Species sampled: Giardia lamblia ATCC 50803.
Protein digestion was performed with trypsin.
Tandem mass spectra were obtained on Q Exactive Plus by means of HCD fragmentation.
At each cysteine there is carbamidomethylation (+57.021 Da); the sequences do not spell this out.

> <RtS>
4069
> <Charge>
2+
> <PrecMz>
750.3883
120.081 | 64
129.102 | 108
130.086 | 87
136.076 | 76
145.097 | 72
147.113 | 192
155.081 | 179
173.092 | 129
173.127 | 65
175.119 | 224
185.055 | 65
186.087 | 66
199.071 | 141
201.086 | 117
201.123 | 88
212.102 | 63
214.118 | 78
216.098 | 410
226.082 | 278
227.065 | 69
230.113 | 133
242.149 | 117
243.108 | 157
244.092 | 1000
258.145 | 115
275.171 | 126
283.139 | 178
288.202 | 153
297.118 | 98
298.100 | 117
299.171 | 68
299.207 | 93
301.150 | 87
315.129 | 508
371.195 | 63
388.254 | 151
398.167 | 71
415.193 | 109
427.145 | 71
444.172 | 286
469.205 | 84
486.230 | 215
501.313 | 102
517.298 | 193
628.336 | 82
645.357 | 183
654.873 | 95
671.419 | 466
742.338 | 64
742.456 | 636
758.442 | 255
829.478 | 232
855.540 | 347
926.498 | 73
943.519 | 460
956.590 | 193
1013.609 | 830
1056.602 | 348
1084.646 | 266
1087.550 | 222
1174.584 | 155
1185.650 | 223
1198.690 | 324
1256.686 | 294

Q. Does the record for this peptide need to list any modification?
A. No, none.

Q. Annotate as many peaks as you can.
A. y1 +K = 147.113 | y2 +Q = 275.171 | y3 +L = 388.254 | y4 +E = 517.298 | y5 +Q = 645.357 | y6 +L = 758.442 | y7 +A = 829.478 | y8 +N = 943.519 | y9 +L = 1056.602 | y10 +E = 1185.650 | y11 +A = 1256.686 | b2 +NE = 244.092 | b3 +A = 315.129 | b4 +E = 444.172 | b7 +LNA = 742.338 | y1-H2O = 129.102 | y1-NH3 = 130.086 | y2-NH3 = 258.145 | y8-NH3 = 926.498 | b2-H2O = 226.082 | b2-NH3 = 227.065 | b3-H2O = 297.118 | b3-NH3 = 298.100 | b4-NH3 = 427.145 | a2 = 216.098 | internal NA = 186.087 | internal EA = 201.086 | internal LQ = 242.149 | internal LNA = 299.171 | internal LQE = 371.195

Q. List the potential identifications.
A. NEAELNALQELQK
Match probability: 99%
Probably mixed in: ATQNAGTIAGLNVLR (2+, m/z 749.92): b2 = 173.092 | y1 = 175.119 | y2 = 288.202 | b3 = 301.150 | b4 = 415.193 | b5 = 486.230 | y4 = 501.313 | y6 = 671.419 | y7 = 742.456 | y8 = 855.540 | y9 = 956.590 | y10 = 1013.609 | y11 = 1084.646 | y12 = 1198.690